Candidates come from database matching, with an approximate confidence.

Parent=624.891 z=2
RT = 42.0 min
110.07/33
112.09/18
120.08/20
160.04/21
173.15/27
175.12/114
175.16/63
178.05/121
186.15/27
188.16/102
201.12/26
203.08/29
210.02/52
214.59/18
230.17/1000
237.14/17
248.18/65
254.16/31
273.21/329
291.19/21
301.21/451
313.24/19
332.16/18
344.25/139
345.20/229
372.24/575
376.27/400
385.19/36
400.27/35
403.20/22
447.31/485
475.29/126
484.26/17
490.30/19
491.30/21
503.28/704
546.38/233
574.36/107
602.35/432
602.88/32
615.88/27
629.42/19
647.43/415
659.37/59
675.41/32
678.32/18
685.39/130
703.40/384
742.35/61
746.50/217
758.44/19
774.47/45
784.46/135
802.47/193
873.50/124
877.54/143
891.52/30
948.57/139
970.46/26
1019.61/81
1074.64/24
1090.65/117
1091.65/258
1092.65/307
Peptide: [+229.1629]-AAMVTVAK[+229.1629] [secure]
Modified residues: a TMT 6/10/11-plex tag on the N-terminus and a TMT 6/10/11-plex tag on K8
Molecular formula: C50[13C]8H103N11[15N]2O14S
Bonds covered: 7 of 7
Peak labels:
intact tag	230.17
b3+	503.28
b2+	372.24
y2+	447.31
b1+	301.21
b4+	602.35
y4+	647.43
y1+	376.27
b5+	703.40
a1+	273.21
y3+	546.38
y5+	746.50
b6+	802.47
y6+	877.54
a2+	344.25
y7+	948.57
b6-H2O+	784.46
b5-H2O+	685.39
a3+	475.29
b7+	873.50
a4+	574.36
a6+	774.47
a5+	675.41
int AM	203.08
p-H2O++	615.88
int VT	201.12
int AMVT	403.20
y4-H2O+	629.42
int MVT	332.16

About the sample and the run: Proteolysis: trypsin.